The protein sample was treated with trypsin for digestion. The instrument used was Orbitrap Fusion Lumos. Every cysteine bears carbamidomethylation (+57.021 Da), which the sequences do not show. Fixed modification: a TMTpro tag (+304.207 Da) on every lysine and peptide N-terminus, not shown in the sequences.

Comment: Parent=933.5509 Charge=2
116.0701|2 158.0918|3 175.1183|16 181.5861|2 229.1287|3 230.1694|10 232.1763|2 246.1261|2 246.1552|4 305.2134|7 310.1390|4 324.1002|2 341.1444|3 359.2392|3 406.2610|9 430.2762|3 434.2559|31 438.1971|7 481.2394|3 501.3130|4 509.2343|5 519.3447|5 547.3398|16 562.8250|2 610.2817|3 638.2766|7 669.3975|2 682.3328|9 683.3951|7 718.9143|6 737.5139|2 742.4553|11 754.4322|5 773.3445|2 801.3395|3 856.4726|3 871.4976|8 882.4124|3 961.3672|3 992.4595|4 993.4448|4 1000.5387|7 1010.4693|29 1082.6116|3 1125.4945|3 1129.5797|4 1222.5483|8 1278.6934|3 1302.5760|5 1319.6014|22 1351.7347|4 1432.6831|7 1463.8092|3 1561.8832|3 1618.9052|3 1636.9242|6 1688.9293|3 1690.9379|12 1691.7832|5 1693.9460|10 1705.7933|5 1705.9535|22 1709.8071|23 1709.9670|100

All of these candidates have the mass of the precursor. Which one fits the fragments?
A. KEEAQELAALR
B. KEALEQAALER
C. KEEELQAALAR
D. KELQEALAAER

Result: C, KEEELQAALAR. b and y ions with a match: 9 for A, 4 for B, 13 for C and 4 for D.

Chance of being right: 0.99
Annotation:
158.09,y1-NH3
175.12,y1
229.13,y2-NH3
246.16,y2
305.21,cleaved tag
359.24,y3
430.28,y4
501.31,y5
683.40,b6++
718.91,b7++
737.51,b1
742.46,y7
754.43,b8++
871.50,y8
1000.54,y9
1129.58,y10
Probable second peptide in the scan: ELPPDQAEYCIAR, charge 2, m/z 933.47; its peaks: b2 547.34, y5 682.33, b5 856.47, y7 882.41, y8 1010.47, y9 1125.49, y10 1222.55, y11 1319.60, y12 1432.68